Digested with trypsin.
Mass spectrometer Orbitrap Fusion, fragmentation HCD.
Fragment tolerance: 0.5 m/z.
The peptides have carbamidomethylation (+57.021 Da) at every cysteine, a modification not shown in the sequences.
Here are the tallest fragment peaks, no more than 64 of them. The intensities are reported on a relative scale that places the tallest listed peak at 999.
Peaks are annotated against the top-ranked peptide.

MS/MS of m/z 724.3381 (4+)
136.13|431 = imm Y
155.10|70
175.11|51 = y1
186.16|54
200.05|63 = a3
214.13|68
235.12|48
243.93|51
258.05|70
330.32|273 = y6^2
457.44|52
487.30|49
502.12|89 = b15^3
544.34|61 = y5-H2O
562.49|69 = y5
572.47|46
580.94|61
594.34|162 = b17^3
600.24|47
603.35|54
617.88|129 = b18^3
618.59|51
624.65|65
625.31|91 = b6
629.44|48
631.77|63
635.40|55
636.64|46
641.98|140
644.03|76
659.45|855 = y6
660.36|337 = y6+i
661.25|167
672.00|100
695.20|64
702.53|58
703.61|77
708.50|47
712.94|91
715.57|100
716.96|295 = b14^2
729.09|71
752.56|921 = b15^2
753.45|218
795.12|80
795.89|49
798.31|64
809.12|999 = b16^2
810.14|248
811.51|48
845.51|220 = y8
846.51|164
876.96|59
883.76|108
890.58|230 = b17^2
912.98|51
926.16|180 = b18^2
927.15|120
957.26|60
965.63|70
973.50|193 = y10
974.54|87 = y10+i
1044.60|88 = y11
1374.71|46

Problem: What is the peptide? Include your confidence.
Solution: GAVEHMNADHADALALYAAGAGEPGSGWR
Match confidence: 0.99
Also possible: none found